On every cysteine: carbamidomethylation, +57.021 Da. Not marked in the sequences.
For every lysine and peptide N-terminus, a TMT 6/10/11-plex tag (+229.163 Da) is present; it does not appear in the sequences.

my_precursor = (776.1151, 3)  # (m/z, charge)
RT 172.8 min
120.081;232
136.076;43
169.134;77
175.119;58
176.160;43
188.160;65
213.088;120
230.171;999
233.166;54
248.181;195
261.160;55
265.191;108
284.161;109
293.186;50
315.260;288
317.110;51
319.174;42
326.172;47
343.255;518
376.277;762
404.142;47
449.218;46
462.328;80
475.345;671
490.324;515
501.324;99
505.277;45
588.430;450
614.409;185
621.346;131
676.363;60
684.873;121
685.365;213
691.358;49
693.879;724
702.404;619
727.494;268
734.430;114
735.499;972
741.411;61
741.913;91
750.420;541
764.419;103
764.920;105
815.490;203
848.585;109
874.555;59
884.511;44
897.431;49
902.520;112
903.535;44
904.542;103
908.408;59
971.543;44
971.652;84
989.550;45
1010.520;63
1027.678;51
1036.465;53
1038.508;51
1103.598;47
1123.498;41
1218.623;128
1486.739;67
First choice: IFPDLSSNDM[+15.9949]LLFIVK 90%
Mods: oxidation on M10; Calculated mass: 2325.3060 Da; Cleavages seen: 13 of 15; Measured neutral mass: 2325.323 Da; Order not fixed by the main ion series: P3-D4, M10-L11
What each peak is: 120.081 (F immonium), 213.088 (PD internal), 230.171 (tag ion), 233.166 (LF-CO internal), 261.160 (LF internal), 315.260 (a1), 317.110 (SND internal), 326.172 (PDL internal), 343.255 (b1), 376.277 (y1), 404.142 (SSND internal), 462.328 (a2), 475.345 (y2), 490.324 (b2), 588.430 (y3), 702.404 (b4), 735.499 (y4), 815.490 (b5), 848.585 (y5), 884.511 (b6-H2O), 902.520 (b6), 971.543 (b7-H2O), 989.550 (b7), 1103.598 (b8), 1218.623 (b9)

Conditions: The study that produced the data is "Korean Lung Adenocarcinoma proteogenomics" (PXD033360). The analysed material came from Homo sapiens. Conditions of this sample: material: lung tissue; clinical group: never-smoker lung adenocarcinoma without EGFR or ALK alteration; extract: tryptic peptides, high-pH reversed-phase fraction, global proteome; fraction: 2. Proteolysis: trypsin. Data were collected with HCD fragmentation on Q Exactive.